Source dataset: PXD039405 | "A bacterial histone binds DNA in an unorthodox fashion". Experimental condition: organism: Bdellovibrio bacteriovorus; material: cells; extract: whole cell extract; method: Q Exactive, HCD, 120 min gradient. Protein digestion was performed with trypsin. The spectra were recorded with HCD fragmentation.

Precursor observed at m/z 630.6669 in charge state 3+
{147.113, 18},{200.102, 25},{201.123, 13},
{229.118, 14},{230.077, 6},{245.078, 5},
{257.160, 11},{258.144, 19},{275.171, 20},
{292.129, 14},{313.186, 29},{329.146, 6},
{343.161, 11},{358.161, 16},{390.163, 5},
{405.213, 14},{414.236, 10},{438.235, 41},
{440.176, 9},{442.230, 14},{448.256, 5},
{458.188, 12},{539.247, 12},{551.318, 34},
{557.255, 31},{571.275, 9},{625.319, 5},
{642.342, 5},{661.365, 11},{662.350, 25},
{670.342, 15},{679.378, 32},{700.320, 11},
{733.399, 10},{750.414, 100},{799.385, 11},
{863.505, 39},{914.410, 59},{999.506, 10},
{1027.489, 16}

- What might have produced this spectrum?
    VGGDLDLEDLLAQLYQK (0.99)

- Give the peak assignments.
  {"147.11": "y1", "275.17": "y2", "438.24": "y3", "551.32": "y4", "679.38": "y5", "750.41": "y6", "863.51": "y7", "329.15": "b4", "442.23": "b5", "557.26": "b6", "670.34": "b7", "799.39": "b8", "914.41": "b9", "1027.49": "b10", "257.16": "y2-H2O", "258.14": "y2-NH3", "662.35": "y5-NH3", "539.25": "b6-H2O", "414.24": "a5", "642.34": "a7", "999.51": "a10", "200.10": "int(AQ)", "201.12": "int(DL-CO)", "229.12": "int(DL)", "230.08": "int(GGD)", "245.08": "int(ED)", "292.13": "int(YQ)", "313.19": "int(LAQ)", "343.16": "int(GGDL)", "358.16": "int(DLE)", "405.21": "int(QLY)"}

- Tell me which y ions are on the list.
  y1, y2, y3, y4, y5, y6 and y7.

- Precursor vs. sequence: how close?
  Calculated m/z: 630.6667; error: +0.3 ppm.

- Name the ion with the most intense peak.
  m/z 750.414 = y6; the last 6 residues (AQLYQK), charge 1+.

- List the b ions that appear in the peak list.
  b4, b5, b6, b7, b8, b9 and b10.